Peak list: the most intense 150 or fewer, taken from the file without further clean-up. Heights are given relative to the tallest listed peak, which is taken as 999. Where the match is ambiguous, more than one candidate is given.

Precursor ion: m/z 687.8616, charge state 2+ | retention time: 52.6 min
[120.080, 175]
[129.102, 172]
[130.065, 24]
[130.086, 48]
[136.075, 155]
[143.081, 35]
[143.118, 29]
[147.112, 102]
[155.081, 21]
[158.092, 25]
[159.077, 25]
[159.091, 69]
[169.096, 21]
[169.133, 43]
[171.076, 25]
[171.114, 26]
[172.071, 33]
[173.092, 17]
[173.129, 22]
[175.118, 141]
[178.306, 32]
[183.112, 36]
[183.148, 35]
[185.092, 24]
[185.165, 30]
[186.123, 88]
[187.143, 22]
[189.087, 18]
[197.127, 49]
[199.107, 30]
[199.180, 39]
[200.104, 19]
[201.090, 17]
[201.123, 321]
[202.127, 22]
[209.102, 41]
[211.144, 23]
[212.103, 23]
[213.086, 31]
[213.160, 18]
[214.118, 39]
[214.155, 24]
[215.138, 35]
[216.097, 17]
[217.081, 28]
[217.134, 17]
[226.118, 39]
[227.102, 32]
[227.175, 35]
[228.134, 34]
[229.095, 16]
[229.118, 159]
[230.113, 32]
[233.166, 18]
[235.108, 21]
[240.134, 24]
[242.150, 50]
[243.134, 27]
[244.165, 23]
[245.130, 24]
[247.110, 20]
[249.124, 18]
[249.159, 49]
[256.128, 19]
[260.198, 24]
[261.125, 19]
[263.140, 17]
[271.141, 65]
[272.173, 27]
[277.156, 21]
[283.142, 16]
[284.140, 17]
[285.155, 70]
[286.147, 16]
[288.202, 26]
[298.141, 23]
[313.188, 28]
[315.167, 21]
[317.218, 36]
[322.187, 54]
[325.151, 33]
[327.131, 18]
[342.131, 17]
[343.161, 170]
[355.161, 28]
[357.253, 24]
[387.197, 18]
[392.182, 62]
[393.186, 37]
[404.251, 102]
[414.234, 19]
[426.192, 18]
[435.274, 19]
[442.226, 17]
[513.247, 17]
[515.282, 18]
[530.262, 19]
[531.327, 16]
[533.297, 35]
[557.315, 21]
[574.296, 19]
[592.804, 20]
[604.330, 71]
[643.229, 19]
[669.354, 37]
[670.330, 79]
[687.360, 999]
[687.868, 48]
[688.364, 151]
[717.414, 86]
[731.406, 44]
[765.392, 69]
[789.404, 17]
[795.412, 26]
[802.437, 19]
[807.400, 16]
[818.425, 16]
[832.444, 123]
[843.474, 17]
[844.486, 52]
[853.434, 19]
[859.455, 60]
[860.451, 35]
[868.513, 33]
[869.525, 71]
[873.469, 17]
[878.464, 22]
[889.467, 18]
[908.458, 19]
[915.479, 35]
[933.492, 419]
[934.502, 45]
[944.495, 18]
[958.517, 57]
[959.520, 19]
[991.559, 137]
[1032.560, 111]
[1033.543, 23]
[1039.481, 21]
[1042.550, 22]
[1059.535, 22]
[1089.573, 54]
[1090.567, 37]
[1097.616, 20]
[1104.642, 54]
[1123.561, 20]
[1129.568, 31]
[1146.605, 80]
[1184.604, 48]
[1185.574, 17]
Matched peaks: none made
Likeliest peptide: unidentified
Precursor neutral mass: 1373.709 Da

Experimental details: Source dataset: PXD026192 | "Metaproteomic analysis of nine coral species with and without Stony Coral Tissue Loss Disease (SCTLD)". Sample details: organism: Pseudodiploria strigosa; material: coral nubbin (tissue with skeleton). Digestion of the proteins employed trypsin. Instrument: Orbitrap Fusion Lumos.